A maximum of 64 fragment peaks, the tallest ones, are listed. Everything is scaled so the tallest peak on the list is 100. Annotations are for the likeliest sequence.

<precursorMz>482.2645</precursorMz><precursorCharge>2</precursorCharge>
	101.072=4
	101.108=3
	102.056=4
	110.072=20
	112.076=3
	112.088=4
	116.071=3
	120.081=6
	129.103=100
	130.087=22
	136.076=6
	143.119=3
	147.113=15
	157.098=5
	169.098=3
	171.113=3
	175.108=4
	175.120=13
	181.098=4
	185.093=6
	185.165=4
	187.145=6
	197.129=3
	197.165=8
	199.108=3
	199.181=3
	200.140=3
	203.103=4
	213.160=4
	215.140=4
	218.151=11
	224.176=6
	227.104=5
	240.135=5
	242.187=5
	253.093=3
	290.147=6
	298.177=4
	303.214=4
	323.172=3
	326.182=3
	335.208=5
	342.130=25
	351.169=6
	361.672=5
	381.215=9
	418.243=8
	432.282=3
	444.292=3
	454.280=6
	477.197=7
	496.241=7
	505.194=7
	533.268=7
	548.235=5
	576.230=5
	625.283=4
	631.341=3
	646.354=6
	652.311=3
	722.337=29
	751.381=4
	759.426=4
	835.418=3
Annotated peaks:
147.113,y1 +K
218.151,y2 +A
381.215,y3 +Y
496.241,y4 +D
625.283,y5 +E
722.337,y6 +P
361.672,y6 2+
835.418,y7 +L
242.187,b2 +KL
129.103,y1-H2O
130.087,y1-NH3
200.140,y2-H2O
224.176,b2-H2O
101.108,a1
342.130,internal-PED
505.194,internal-PEDY
576.230,internal-PEDYA
102.056,imm E
136.076,imm Y
Putative peptide: KLPEDYAK
Probability correct: 0.90
Theoretical neutral mass: 962.5073 Da | Explained intensity: 55% | Cleavages seen: 7 of 7 | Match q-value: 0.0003 | Source protein: Eukaryotic translation initiation factor 3 subunit A (eif3a, Q7RWT1) | Organism: Neurospora crassa | Order taken from the database: none

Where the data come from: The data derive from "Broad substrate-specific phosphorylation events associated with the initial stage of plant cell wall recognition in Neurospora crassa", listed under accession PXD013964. Sample organism: Neurospora crassa. Digestion protease: trypsin. Instrument = Q Exactive.